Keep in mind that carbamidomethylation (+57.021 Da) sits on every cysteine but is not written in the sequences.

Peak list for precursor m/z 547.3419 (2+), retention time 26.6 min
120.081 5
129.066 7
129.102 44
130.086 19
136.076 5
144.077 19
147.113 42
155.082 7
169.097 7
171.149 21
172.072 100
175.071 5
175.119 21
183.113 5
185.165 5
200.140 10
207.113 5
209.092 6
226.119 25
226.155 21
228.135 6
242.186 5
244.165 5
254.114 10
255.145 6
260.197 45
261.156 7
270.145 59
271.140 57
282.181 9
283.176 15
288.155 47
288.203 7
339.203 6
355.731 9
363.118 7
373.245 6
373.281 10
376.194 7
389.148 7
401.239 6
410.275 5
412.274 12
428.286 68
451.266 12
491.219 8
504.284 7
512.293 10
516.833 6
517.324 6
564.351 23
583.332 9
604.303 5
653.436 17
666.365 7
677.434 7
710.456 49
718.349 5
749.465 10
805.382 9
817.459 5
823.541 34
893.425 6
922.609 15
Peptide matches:
1. [Carbamyl]-QVLGPKPALK (99%)
Theoretical neutral mass: 1092.6655 Da
Precursor mass error: +3.4 ppm
Protein: Macrophage-capping protein (CAPG, P40121)
Location: 222-231
Taxon: Homo sapiens
Observed mass: 1092.669 Da
Peak assignments: 172.072 -> b1; 428.286 -> y4; 271.140 -> b2; 710.456 -> y7; 260.197 -> y2; 129.102 -> y1-H2O; 147.113 -> y1; 823.541 -> y8; 226.155 -> int(PK); 130.086 -> y1-NH3; 144.077 -> a1; 653.436 -> y6; 922.609 -> y9; 283.176 -> int(GPK); 412.274 -> y8 2+; 254.114 -> b2-NH3; 355.731 -> y7 2+; 282.181 -> int(PAL); 169.097 -> int(PA); 155.082 -> int(GP); 410.275 -> y4-H2O; 817.459 -> b8-NH3; 242.186 -> y2-H2O

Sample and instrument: The sample was taken from Homo sapiens. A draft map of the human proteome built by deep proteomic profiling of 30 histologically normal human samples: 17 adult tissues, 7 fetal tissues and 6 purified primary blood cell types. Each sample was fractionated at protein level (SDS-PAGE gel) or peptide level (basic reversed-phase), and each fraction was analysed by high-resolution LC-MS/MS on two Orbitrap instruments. Conditions of this sample: clinical group: histologically normal; time: adult; material: monocytes; extract: basic reversed-phase peptide fractionation; method: basic reversed-phase fractionation, LTQ Orbitrap Elite; fraction: 08. Tandem mass spectra were obtained by HCD.